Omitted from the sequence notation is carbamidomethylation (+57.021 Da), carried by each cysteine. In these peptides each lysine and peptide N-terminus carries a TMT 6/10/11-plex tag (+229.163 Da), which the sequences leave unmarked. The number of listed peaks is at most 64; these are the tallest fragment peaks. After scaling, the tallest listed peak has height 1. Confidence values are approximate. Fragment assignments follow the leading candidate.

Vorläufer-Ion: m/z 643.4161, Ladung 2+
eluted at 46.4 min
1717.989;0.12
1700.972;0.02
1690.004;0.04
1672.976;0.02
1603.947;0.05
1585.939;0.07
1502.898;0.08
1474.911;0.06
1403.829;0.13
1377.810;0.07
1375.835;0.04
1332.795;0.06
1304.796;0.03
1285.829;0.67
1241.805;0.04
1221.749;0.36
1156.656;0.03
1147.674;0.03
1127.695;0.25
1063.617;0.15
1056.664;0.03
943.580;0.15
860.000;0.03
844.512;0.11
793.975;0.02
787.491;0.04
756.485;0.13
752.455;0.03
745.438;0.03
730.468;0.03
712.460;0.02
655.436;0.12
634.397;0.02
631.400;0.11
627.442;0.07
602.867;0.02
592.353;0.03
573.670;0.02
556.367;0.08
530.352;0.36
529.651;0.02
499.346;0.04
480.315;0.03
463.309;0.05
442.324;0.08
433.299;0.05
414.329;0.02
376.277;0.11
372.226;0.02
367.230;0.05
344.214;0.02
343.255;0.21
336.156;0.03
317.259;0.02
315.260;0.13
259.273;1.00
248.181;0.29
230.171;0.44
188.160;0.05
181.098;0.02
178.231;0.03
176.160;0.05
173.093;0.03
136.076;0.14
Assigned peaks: p at 1285.83, cleaved tag at 230.17, y(3) at 530.35, b(1) at 343.26, y(8) at 943.58, b(6) at 756.49, a(1) at 315.26, b(5) at 655.44, y(4) at 631.40, y(7) at 844.51, y(1) at 376.28, b(4) at 556.37, b(2) at 442.32, a(5) at 627.44, y(2) at 433.30, y(6) at 787.49, b(3) at 499.35, y(5) at 730.47, y(5)-H2O at 712.46, a(2) at 414.33
Candidates, best first:
#1 IVGGVTPGK (prob. 0.99)
PTMs: only the fixed ones | Theoretical neutral mass: 1284.8171 Da | Error: +0.4 ppm | Matched intensity: 44% | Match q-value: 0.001 | Organism: Bacillus subtilis | Termini: one end was not made by the enzyme

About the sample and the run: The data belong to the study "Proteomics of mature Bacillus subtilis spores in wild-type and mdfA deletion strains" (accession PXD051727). Taxonomy: Bacillus subtilis PY79. Digestion: trypsin. Instrument: Orbitrap Fusion.